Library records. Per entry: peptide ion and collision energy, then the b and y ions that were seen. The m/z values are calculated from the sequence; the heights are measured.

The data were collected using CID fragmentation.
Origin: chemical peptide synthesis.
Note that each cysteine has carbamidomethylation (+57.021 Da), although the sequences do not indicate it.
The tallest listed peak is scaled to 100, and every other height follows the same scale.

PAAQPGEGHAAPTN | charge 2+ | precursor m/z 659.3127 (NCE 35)
<pre>
234.108, 2.0 "y2"
240.134, 7.0 "b3"
331.161, 43.0 "y3"
368.193, 31.0 "b4"
402.198, 10.0 "y4"
458.717, 2.0 "b10++"
473.235, 2.0 "y5"
475.720, 4.0 "y10++"
494.236, 9.0 "b11++"
542.762, 3.0 "b12++"
575.268, 4.0 "y12++"
593.286, 18.0 "b13++"
610.294, 8.0 "y6"
651.310, 73.0 "b7"
667.316, 3.0 "y7"
708.331, 1.0 "b8"
845.390, 10.0 "b9"
853.380, 3.0 "y9"
916.427, 20.0 "b10"
950.433, 96.0 "y10"
987.464, 100.0 "b11"
1078.491, 4.0 "y11"
1149.528, 7.0 "y12"
</pre>

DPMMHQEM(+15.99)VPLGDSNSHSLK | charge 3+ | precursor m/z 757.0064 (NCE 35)
<pre>
260.197, 1.8 "y2"
286.164, 1.8 "y5++"
344.127, 7.1 "b3"
347.229, 5.4 "y3"
370.646, 1.8 "b6++"
386.701, 5.4 "y7++"
435.168, 3.6 "b7++"
444.215, 5.4 "y8++"
472.725, 7.1 "y9++"
475.168, 3.6 "b4"
484.288, 5.4 "y4"
508.685, 19.6 "b8++"
529.267, 8.9 "y10++"
558.220, 21.4 "b9++"
571.320, 10.7 "y5"
577.794, 100.0 "y11++"
606.746, 12.5 "b10++"
612.227, 5.4 "b5"
627.328, 25.0 "y12++"
663.288, 16.1 "b11++"
685.363, 33.9 "y6"
691.799, 37.5 "b12++"
700.846, 87.5 "y13++"
740.285, 21.4 "b6"
749.312, 26.8 "b13++"
765.367, 3.6 "y14++"
772.395, 12.5 "y7"
792.828, 5.4 "b14++"
829.396, 5.4 "y15++"
849.850, 16.1 "b15++"
869.328, 8.9 "b7"
887.422, 14.3 "y8"
893.366, 8.9 "b16++"
897.926, 10.7 "y16++"
944.443, 44.6 "y9"
961.895, 12.5 "b17++"
963.446, 69.6 "y17++"
1005.411, 10.7 "b18++"
1016.363, 30.4 "b8"
1028.966, 12.5 "y18++"
1057.527, 19.6 "y10"
1061.953, 12.5 "b19++"
1077.492, 5.4 "y19++"
1115.432, 62.5 "b9"
1154.580, 57.1 "y11"
1253.648, 5.4 "y12"
</pre>

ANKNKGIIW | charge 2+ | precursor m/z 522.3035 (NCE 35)
<pre>
186.087, 9.2 "b2"
205.097, 74.5 "y1"
307.174, 2.0 "b6++"
314.182, 4.1 "b3"
318.181, 40.8 "y2"
363.716, 4.1 "b7++"
365.716, 97.9 "y6++"
420.259, 100.0 "b8++"
428.225, 23.5 "b4"
429.763, 65.3 "y7++"
431.265, 4.1 "y3"
486.785, 21.4 "y8++"
488.287, 6.1 "y4"
556.320, 7.1 "b5"
613.342, 4.1 "b6"
616.382, 7.1 "y5"
726.426, 42.8 "b7"
730.425, 34.7 "y6"
839.510, 100.0 "b8"
858.520, 16.3 "y7"
</pre>

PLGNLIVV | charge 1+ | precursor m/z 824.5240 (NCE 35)
<pre>
268.166, 2.3 "b3"
382.208, 10.2 "b4"
495.293, 29.5 "b5"
608.377, 100.0 "b6"
614.387, 1.1 "y6"
707.445, 85.2 "b7"
</pre>

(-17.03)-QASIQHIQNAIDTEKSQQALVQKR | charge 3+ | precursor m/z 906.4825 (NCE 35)
<pre>
303.214, 2.0 "y2"
383.193, 10.0 "b4"
431.272, 12.0 "y3"
485.793, 2.0 "y8++"
502.251, 2.0 "b9++"
511.251, 3.0 "b5"
529.309, 10.0 "y9++"
530.341, 16.0 "y4"
537.770, 7.0 "b10++"
593.357, 17.0 "y10++"
594.312, 2.0 "b11++"
643.425, 17.0 "y5"
648.310, 36.0 "b6"
651.826, 1.0 "b12++"
657.878, 4.0 "y11++"
702.349, 3.0 "b13++"
708.402, 45.0 "y12++"
714.462, 28.0 "y6"
761.394, 32.0 "b7"
765.915, 18.0 "y13++"
766.871, 5.0 "b14++"
822.457, 12.0 "y14++"
842.521, 27.0 "y7"
857.976, 16.0 "y15++"
874.434, 16.0 "b16++"
889.453, 26.0 "b8"
914.997, 12.0 "y16++"
938.463, 6.0 "b17++"
970.579, 100.0 "y8"
979.027, 43.0 "y17++"
1002.493, 6.0 "b18++"
1003.496, 12.0 "b9"
1035.569, 69.0 "y18++"
1038.011, 3.0 "b19++"
1057.611, 62.0 "y9"
1074.533, 24.0 "b10"
1094.553, 7.0 "b20++"
1104.098, 93.0 "y19++"
1144.088, 4.0 "b21++"
1168.127, 6.0 "y20++"
1185.706, 15.0 "y10"
1187.617, 29.0 "b11"
1208.117, 5.0 "b22++"
1268.186, 4.0 "y22++"
1272.164, 19.0 "b23++"
1302.644, 24.0 "b12"
1303.704, 17.0 "y23++"
1314.749, 3.0 "y11"
1403.691, 3.0 "b13"
1415.797, 8.0 "y12"
1530.823, 6.0 "y13"
1532.734, 14.0 "b14"
1643.907, 2.0 "y14"
1660.829, 3.0 "b15"
</pre>

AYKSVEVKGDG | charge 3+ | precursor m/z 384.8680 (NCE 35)
<pre>
235.108, 12.0 "b2"
238.129, 5.0 "y5++"
248.088, 1.0 "y3"
275.155, 3.0 "b5++"
302.650, 3.0 "y6++"
339.676, 25.0 "b6++"
352.185, 2.0 "y7++"
363.203, 2.0 "b3"
376.183, 16.0 "y4"
450.235, 14.0 "b4"
453.258, 1.0 "b8++"
459.748, 100.0 "y9++"
475.251, 41.0 "y5"
481.769, 1.0 "b9++"
539.282, 10.0 "b10++"
541.280, 36.0 "y10++"
549.303, 8.0 "b5"
604.294, 15.0 "y6"
678.346, 5.0 "b6"
790.394, 2.0 "y8"
</pre>

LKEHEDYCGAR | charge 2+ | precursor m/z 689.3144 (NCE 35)
<pre>
242.186, 10.0 "b2"
246.156, 2.0 "y2"
303.178, 9.0 "y3"
319.169, 4.0 "b5++"
371.229, 35.0 "b3"
458.214, 1.0 "b7++"
463.208, 20.0 "y4"
504.204, 49.0 "y8++"
508.288, 25.0 "b4"
538.229, 2.0 "b8++"
566.740, 2.0 "b9++"
568.725, 48.0 "y9++"
626.271, 79.0 "y5"
632.772, 27.0 "y10++"
637.330, 28.0 "b5"
741.298, 64.0 "y6"
752.357, 42.0 "b6"
870.341, 88.0 "y7"
915.421, 8.0 "b7"
1007.400, 100.0 "y8"
1075.451, 6.0 "b8"
1132.473, 3.0 "b9"
1136.443, 89.0 "y9"
1203.510, 14.0 "b10"
</pre>

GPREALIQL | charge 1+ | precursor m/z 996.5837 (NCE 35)
<pre>
311.183, 7.1 "b3"
440.225, 17.9 "b4"
511.262, 7.1 "b5"
624.346, 17.9 "b6"
737.430, 50.0 "b7"
842.509, 57.1 "y7"
865.489, 100.0 "b8"
939.562, 14.3 "y8"
</pre>

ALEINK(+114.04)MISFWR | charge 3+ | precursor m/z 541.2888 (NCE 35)
<pre>
175.119, 1.0 "y1"
185.128, 12.0 "b2"
254.637, 1.0 "y3++"
298.153, 5.0 "y4++"
314.171, 11.0 "b3"
354.695, 11.0 "y5++"
361.198, 15.0 "y2"
392.222, 2.0 "b6++"
420.215, 34.0 "y6++"
427.255, 11.0 "b4"
457.742, 12.0 "b7++"
508.267, 26.0 "y3"
514.284, 42.0 "b8++"
557.800, 5.0 "b9++"
595.299, 97.0 "y4"
598.306, 13.0 "y8++"
631.334, 3.0 "b10++"
654.848, 28.0 "y9++"
708.383, 38.0 "y5"
719.369, 100.0 "y10++"
724.374, 2.0 "b11++"
775.911, 3.0 "y11++"
783.436, 6.0 "b6"
839.423, 4.0 "y6"
914.476, 19.0 "b7"
1027.560, 3.0 "b8"
</pre>

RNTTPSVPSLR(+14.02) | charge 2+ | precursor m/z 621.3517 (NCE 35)
<pre>
189.135, 30.0 "y1"
271.151, 5.0 "b2"
285.653, 3.0 "b5++"
293.190, 1.0 "y5++"
302.219, 5.0 "y2"
329.169, 2.0 "b6++"
336.706, 1.0 "y6++"
372.199, 6.0 "b3"
378.704, 2.0 "b7++"
385.232, 4.0 "y7++"
389.251, 3.0 "y3"
427.230, 6.0 "b8++"
435.756, 6.0 "y8++"
470.746, 4.0 "b9++"
473.247, 11.0 "b4"
486.303, 25.0 "y4"
527.288, 2.0 "b10++"
543.301, 5.0 "y10++"
570.299, 7.0 "b5"
585.372, 21.0 "y5"
657.331, 11.0 "b6"
672.404, 3.0 "y6"
756.400, 100.0 "b7"
769.457, 47.0 "y7"
853.453, 2.0 "b8"
870.504, 23.0 "y8"
940.485, 18.0 "b9"
971.552, 21.0 "y9"
1053.569, 84.0 "b10"
1085.595, 49.0 "y10"
</pre>

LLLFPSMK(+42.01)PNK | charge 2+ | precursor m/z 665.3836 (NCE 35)
<pre>
227.175, 10.0 "b2"
261.156, 3.0 "y2"
340.259, 18.0 "b3"
358.208, 9.0 "y3"
422.223, 13.0 "y7++"
486.783, 1.0 "b8++"
487.328, 18.0 "b4"
495.758, 10.0 "y8++"
528.314, 3.0 "y4"
552.299, 12.0 "y9++"
584.381, 1.0 "b5"
608.842, 2.0 "y10++"
746.387, 4.0 "y6"
802.453, 2.0 "b7"
843.439, 100.0 "y7"
972.559, 11.0 "b8"
990.508, 26.0 "y8"
1103.592, 13.0 "y9"
1183.654, 1.0 "b10"
</pre>

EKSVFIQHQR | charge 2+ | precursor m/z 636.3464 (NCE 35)
<pre>
258.145, 15.8 "b2"
303.178, 21.1 "y2"
345.177, 5.3 "b3"
414.727, 5.3 "y6++"
440.236, 42.1 "y3"
444.245, 10.5 "b4"
464.262, 5.3 "y7++"
507.778, 68.4 "y8++"
549.291, 10.5 "b9++"
568.295, 68.4 "y4"
571.825, 79.0 "y9++"
591.314, 26.3 "b5"
681.379, 52.6 "y5"
704.398, 10.5 "b6"
828.448, 100.0 "y6"
832.456, 10.5 "b7"
927.516, 26.3 "y7"
969.515, 15.8 "b8"
1014.548, 68.4 "y8"
1097.574, 10.5 "b9"
</pre>